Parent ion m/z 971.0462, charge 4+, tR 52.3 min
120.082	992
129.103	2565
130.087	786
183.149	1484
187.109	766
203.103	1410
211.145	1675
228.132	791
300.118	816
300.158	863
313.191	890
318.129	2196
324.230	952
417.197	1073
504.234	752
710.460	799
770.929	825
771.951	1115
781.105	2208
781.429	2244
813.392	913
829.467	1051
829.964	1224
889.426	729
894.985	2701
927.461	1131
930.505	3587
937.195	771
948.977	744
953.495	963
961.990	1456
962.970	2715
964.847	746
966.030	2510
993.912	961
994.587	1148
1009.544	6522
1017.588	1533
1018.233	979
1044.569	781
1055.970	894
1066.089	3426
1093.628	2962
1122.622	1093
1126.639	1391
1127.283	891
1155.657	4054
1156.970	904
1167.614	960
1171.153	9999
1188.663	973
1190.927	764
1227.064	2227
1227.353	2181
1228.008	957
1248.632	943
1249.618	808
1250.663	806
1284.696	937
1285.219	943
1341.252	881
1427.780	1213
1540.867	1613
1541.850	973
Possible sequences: {"TTDVSVDIAGLKLNIPIISAAMDTVSEKDLAIALARR": 0.99}
Formula: C169H294N46O55S; Calculated mass: 3880.1343 Da; Bonds covered: 20 of 36; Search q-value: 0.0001; Organism: Methanococcus maripaludis; Precursor neutral mass: 3880.156 Da; Residues the ladder does not order: D7-I8, G10-L11, T24-R37
Fragment annotation:
1171.15	y22++
1009.54	y19++
1155.66	y33+++
930.51	y17++
1066.09	y20++
1093.63	y31+++
894.99	y16++
966.03	y18++
781.11	y22+++
318.13	b3+
211.15	internal IP
1540.87	b15+
1017.59	y29+++
183.15	internal IP-CO
203.10	b2+
1126.64	y32+++
829.96	y15++ isotope
1427.78	b14+
771.95	y14++
1122.62	y21++
417.20	b4+
829.47	y15++
1188.66	y34+++
993.91	y28+++
324.23	internal IPI
1284.70	y24++
813.39	b8-H2O+
1341.25	y25++
300.16	internal DIA
770.93	b15++
300.12	b3-H2O+
937.20	y26+++
187.11	internal VS
504.23	b5+

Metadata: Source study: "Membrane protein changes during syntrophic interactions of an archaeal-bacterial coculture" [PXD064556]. The study covers Nitratidesulfovibrio vulgaris str. Hildenborough and Methanococcus maripaludis S2. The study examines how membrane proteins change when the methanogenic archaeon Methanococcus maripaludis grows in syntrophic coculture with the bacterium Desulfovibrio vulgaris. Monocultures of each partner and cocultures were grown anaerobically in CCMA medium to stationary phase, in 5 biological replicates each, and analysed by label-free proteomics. Proteolytic enzyme: trypsin. Fragmentation by HCD; spectra measured on Orbitrap Exploris 480.